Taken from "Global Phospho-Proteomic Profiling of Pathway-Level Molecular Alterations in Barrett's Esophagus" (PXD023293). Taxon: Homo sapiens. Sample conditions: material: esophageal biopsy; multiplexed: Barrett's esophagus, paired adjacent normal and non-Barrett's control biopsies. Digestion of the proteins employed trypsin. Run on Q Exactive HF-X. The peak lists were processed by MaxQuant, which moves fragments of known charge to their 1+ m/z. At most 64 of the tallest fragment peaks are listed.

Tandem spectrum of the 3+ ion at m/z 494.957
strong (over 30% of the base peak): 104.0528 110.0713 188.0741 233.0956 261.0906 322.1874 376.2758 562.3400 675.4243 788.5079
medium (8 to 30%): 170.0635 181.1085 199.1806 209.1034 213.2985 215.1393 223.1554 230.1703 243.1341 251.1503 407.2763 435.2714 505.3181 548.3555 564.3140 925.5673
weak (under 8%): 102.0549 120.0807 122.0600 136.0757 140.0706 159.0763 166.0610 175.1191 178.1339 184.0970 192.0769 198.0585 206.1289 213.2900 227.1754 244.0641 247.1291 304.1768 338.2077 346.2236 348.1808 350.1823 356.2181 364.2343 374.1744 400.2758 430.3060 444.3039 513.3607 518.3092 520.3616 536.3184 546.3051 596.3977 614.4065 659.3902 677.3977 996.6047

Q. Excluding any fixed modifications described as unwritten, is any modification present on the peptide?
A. Yes (a TMT 6/10/11-plex tag on K11).

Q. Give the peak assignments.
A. 376.2758 [y1], 505.3181 [y2], 562.3400 [y3], 675.4243 [y4], 788.5079 [y5], 925.5673 [y6], 996.6047 [y7], 261.0906 [b2], 374.1744 [b3], 348.1808 [b6^2], 233.0956 [a2], 181.1085 [int AH-CO], 199.1806 [int LL-CO], 209.1034 [int AH], 215.1393 [int EL-CO], 223.1554 [int HL-CO], 227.1754 [int LL], 243.1341 [int EL], 251.1503 [int HL], 322.1874 [int LAH], 338.2077 [int ELL-H2O], 356.2181 [int ELL], 364.2343 [int HLL], 435.2714 [int LLAH], 102.0549 [Imm-E], 104.0528 [Imm-M], 110.0713 [Imm-H], 230.1703 [intact tag]

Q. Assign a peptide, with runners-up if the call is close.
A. MELLAHLLGEK[TMT6plex] (0.99)

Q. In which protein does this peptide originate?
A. Glutathione S-transferase kappa 1 (GSTK1, Q9Y2Q3), residues 203 to 213.

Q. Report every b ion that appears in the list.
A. b2, b3 and b6.